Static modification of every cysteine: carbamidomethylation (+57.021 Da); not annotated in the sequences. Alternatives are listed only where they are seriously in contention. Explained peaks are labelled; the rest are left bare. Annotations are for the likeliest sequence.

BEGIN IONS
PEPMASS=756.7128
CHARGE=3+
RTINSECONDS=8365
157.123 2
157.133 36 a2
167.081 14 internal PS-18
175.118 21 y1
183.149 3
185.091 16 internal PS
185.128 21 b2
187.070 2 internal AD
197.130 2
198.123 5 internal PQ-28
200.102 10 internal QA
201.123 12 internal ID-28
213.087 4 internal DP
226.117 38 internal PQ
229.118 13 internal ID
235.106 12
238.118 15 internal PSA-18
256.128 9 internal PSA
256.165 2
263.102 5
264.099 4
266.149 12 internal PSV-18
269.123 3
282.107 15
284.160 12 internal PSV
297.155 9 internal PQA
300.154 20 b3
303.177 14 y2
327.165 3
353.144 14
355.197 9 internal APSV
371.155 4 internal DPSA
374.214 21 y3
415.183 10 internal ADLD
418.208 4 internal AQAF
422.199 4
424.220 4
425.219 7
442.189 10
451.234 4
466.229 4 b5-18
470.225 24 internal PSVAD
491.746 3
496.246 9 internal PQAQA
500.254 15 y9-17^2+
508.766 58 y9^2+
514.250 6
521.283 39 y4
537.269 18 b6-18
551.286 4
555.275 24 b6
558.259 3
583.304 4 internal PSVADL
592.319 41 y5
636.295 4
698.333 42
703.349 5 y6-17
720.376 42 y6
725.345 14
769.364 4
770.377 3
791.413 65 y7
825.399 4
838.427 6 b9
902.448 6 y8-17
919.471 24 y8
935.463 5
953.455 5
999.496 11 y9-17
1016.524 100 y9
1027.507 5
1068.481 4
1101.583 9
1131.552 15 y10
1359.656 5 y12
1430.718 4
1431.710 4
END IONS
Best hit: AIDPSAPSVADLDPQAQAFAQR, probability 0.99
Calculated monoisotopic mass: 2267.1182 Da; Matched intensity: 80%; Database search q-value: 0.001; Protein match: NADH-quinone oxidoreductase subunit G (nuoG, Q9I0J6); Residues: 461-482; Species: Pseudomonas aeruginosa

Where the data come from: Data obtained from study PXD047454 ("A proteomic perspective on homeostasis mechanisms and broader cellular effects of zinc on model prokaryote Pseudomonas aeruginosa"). Species sampled: Pseudomonas aeruginosa PAO1. Cell pellets lysed in HEPES/SDS, benzonase, DTT/iodoacetamide, magnetic bead (SP3-like) clean-up, trypsin digestion; C18 nanoLC 240-min gradient on Q Exactive, DDA top10 and DIA 24 m/z windows. Experimental condition: material: cells; medium: M9 minimal medium; time: 16 h (mid-log phase). Digestion enzyme: trypsin. Instrument for these spectra: Q Exactive.